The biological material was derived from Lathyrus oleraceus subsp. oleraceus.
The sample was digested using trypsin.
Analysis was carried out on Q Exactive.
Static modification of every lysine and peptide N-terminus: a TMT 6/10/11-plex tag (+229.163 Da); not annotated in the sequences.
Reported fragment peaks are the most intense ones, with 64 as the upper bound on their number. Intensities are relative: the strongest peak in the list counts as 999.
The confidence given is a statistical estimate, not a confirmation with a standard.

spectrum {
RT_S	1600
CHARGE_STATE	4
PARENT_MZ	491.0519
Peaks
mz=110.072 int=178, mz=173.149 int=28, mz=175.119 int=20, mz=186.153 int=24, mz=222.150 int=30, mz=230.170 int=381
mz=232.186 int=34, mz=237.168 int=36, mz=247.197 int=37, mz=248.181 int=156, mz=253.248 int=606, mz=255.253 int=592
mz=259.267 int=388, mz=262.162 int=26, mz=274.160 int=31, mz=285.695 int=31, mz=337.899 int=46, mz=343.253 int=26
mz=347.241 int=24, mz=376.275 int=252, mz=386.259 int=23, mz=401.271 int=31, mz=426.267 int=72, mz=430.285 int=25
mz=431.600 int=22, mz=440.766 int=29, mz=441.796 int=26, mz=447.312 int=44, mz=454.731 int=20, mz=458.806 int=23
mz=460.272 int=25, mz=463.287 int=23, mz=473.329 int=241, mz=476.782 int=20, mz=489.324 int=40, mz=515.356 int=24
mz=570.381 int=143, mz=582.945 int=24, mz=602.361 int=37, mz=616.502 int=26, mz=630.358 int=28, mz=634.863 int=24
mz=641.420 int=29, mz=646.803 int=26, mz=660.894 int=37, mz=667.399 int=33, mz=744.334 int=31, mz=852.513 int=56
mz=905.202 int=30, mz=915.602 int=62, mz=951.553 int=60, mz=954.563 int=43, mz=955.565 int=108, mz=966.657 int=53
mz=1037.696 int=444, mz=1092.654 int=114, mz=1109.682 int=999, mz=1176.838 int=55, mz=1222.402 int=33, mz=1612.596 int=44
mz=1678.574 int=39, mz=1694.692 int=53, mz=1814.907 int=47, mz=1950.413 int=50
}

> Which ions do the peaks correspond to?
222.15  b2 2+
230.17  cleaved tag
237.17  y2 2+
262.16  b3-NH3 2+
285.70  y3 2+
376.28  y1
426.27  b2-NH3
473.33  y2
489.32  b5-NH3 2+
570.38  y3
641.42  y4
660.89  b8 2+
667.40  int. PPKD
852.51  y6
1092.65  b6-NH3
1109.68  b6

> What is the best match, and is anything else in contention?
GRPPKDPNAPPK
How sure: 99%

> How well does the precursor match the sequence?
The error is -2.1 ppm relative to the theoretical m/z of 491.0529.

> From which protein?
HMG-I/Y (Q43877, Pisum sativum), residues 114 to 125 (other genes whose proteins hold it: 1).

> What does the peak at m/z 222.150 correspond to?
The signal at m/z 222.150 is annotated b2 2+: the first 2 residues (GR), charge 2+.